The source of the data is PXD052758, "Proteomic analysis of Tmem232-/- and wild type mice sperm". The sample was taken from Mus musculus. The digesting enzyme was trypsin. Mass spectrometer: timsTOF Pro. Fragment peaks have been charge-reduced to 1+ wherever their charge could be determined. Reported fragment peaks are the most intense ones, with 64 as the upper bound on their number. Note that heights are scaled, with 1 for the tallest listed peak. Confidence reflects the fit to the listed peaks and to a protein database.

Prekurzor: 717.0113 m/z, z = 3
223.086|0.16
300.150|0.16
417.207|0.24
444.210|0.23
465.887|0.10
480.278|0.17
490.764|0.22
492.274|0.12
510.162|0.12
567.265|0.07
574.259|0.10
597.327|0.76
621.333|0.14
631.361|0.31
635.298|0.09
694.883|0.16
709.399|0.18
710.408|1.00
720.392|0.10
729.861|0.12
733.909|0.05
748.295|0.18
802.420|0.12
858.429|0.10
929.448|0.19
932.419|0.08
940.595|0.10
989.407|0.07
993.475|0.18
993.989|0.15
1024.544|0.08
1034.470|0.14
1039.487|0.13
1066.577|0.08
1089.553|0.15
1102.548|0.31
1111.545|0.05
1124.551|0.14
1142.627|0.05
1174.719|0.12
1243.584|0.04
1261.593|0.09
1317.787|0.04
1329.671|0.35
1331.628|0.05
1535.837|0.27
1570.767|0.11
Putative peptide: YQSEAIEMMDQIIHWVR
Certainty: 90%
Formula: C95H145N25O28S2
Monoisotopic mass: 2148.0132 Da
Error: -0.5 ppm
Intensity explained: 29%
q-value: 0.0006
Marked peaks: 597.327 = y4, 710.408 = y5, 929.448 = y15²⁺, 993.475 = y16²⁺, 1066.577 = y8, 1570.767 = y12